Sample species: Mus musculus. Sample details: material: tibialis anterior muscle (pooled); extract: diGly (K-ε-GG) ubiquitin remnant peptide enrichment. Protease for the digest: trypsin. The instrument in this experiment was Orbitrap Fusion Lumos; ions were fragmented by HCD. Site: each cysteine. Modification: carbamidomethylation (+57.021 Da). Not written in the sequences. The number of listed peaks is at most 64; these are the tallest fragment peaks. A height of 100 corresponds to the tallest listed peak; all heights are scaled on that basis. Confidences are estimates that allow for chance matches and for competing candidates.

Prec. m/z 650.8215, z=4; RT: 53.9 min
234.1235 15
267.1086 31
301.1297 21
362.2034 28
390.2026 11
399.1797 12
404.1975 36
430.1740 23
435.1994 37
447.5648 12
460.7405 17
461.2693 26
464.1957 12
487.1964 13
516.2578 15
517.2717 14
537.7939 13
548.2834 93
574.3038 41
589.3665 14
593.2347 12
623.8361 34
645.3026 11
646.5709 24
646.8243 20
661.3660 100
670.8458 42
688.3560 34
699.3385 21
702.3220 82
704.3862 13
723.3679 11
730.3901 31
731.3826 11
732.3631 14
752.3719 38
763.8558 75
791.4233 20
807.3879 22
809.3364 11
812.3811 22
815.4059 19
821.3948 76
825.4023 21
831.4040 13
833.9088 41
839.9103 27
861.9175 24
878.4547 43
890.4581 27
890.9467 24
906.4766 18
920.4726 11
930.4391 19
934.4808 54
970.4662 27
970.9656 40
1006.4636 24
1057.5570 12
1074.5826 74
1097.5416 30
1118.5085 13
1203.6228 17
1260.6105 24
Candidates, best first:
#1 RYDLLCLYYHEPVSSDKVSQK | 0.90
Mods: only the fixed ones
Intensity explained: 69%
Backbone bonds with an ion: 17 of 20
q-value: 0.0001
Protein: Calsequestrin-2 (Casq2, O09161)
Taxon: Mus musculus
Measured neutral mass: 2599.257 Da
Order not fixed by the main ion series: Y2-D3, S19-K21
Annotated peaks:
234.1235 15 ?
267.1086 31 HE internal
301.1297 21 YH internal
362.2034 28 y3
390.2026 11 ?
399.1797 12 ?
404.1975 36 ?
430.1740 23 YHE internal
435.1994 37 b3
447.5648 12 y12+++
460.7405 17 ?
461.2693 26 y4
464.1957 12 YYH internal
487.1964 13 ?
516.2578 15 ?
517.2717 14 ?
537.7939 13 y10++
548.2834 93 b4
574.3038 41 ?
589.3665 14 y5
593.2347 12 YYHE internal
623.8361 34 ?
645.3026 11 ?
646.5709 24 precursor-NH3++++
646.8243 20 precursor-NH3++++ 13C
661.3660 100 b5
670.8458 42 y12++
688.3560 34 ?
699.3385 21 b10++
702.3220 82 ?
704.3862 13 y6
723.3679 11 ?
730.3901 31 ?
731.3826 11 ?
732.3631 14 ?
752.3719 38 y13++
763.8558 75 b11++
791.4233 20 y7
807.3879 22 ?
809.3364 11 ?
812.3811 22 b12++
815.4059 19 y20+++
821.3948 76 b6
825.4023 21 y14-NH3++
831.4040 13 ?
833.9088 41 y14++
839.9103 27 ?
861.9175 24 b13++
878.4547 43 y8
890.4581 27 y15++
890.9467 24 ?
906.4766 18 ?
920.4726 11 ?
930.4391 19 ?
934.4808 54 b7
970.4662 27 y16++
970.9656 40 y16++ 13C
1006.4636 24 b16++
1057.5570 12 y10-NH3
1074.5826 74 y10
1097.5416 30 b8
1118.5085 13 ?
1203.6228 17 y11
1260.6105 24 b9